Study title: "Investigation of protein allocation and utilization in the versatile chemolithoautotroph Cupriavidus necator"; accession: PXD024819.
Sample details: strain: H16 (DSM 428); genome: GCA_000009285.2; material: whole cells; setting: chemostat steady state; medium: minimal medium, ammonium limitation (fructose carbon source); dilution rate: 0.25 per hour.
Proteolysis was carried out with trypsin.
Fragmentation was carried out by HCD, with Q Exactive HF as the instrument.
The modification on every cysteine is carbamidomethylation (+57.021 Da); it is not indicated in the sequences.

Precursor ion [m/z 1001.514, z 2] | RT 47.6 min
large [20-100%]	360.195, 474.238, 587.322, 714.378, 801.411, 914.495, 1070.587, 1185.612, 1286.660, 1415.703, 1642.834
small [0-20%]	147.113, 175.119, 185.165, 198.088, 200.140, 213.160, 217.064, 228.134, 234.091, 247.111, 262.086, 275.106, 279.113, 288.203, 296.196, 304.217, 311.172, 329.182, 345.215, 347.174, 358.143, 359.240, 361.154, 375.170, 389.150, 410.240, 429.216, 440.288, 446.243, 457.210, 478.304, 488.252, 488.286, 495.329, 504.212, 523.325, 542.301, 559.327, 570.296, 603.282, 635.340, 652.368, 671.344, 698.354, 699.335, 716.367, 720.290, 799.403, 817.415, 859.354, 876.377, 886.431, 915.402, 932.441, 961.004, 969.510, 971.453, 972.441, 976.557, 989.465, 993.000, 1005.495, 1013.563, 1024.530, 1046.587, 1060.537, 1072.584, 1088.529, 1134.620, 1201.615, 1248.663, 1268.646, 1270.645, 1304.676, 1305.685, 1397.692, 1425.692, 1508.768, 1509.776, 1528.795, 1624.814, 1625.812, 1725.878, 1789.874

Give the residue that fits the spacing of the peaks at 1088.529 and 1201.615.
The spacing comes out at 113.086. That corresponds to leucine or isoleucine (L/I), residue mass 113.084.

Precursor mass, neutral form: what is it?
2001.013 Da [(m/z − 1.00728) × 2].

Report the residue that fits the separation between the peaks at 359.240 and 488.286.
Here the gap is 129.046, a match for glutamate (E) with its residue mass of 129.043.

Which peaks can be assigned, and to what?
175.119 y1 | 185.165 a2 | 200.140 int. NI-CO | 213.160 b2 | 228.134 int. NI | 234.091 int. M(ox)N-CO | 247.111 int. VM(ox) | 262.086 int. M(ox)N | 288.203 y2 | 296.196 b3-CH4SO | 359.240 y3 | 360.195 b3 | 361.154 int. VM(ox)N | 375.170 int. M(ox)NI | 410.240 b4-CH4SO | 446.243 a4 | 457.210 b4-NH3 | 474.238 b4 | 488.286 y4 | 504.212 int. M(ox)NIE | 523.325 b5-CH4SO | 559.327 a5 | 570.296 b5-NH3 | 587.322 b5 | 652.368 b6-CH4SO | 698.354 b6-H2O | 699.335 b6-NH3 | 714.378 y6 | 716.367 b6 | 799.403 b7-H2O | 801.411 y7 | 817.415 b7 | 886.431 y16-H2O++ | 914.495 y8 | 932.441 b8 | 969.510 prec-CH4SO++ | 971.453 b9-H2O | 972.441 b9-NH3 | 989.465 b9 | 993.000 prec-NH3++ | 1013.563 y9 | 1024.530 b10-CH4SO | 1060.537 a10 | 1070.587 y10 | 1088.529 b10 | 1185.612 y11 | 1201.615 b11 | 1268.646 y12-H2O | 1270.645 b12-H2O | 1286.660 y12 | 1397.692 y13-H2O | 1415.703 y13 | 1528.795 y14 | 1624.814 y15-H2O | 1625.812 y15-NH3 | 1642.834 y15 | 1725.878 y16-CH4SO | 1789.874 y16

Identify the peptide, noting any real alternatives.
LVM(ox)NIETDGVISPEEAIR
Confidence: confident
Competing matches: none in contention